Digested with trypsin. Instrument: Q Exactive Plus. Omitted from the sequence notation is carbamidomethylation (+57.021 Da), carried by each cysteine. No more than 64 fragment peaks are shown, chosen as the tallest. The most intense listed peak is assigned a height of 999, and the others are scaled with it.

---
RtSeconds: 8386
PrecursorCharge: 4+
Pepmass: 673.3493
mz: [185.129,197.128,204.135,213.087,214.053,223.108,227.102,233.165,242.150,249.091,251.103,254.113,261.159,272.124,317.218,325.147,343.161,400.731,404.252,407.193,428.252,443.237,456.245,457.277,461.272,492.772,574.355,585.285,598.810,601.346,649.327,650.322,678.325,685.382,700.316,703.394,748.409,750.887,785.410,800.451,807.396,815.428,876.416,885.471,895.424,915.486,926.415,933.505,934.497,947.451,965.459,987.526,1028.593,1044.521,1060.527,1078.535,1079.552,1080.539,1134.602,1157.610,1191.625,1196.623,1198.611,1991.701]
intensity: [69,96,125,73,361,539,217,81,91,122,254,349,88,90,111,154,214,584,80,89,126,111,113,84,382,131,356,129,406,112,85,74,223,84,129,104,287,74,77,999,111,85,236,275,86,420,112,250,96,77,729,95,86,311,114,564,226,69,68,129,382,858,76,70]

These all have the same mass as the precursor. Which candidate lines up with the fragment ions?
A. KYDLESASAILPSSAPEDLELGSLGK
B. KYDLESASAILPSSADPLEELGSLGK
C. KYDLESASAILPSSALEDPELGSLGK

Option C: KYDLESASAILPSSALEDPELGSLGK.

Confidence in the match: secure
Peak annotations: y8 at 800.451, b9 at 965.459, y8++ at 400.731, b10 at 1078.535, y9 at 915.486, b11 at 1191.625, y5 at 461.272, y6 at 574.355, PSS-H2O internal at 254.113, y10 at 1044.521, y19-H2O++ at 933.505, b8-H2O at 876.416, PE internal at 227.102, PSSA internal at 343.161, PSSALE internal at 585.285, y11 at 1157.610, y2 at 204.135, b10-H2O at 1060.527, PSSAL internal at 456.245, y3 at 317.218, b7 at 807.396, y7 at 703.394, PSS internal at 272.124, b3 at 407.193, b5 at 649.327, b16-NH3++ at 815.428, y7-H2O at 685.382, y4 at 404.252, b9-H2O at 947.451, DP internal at 213.087, AI internal at 185.129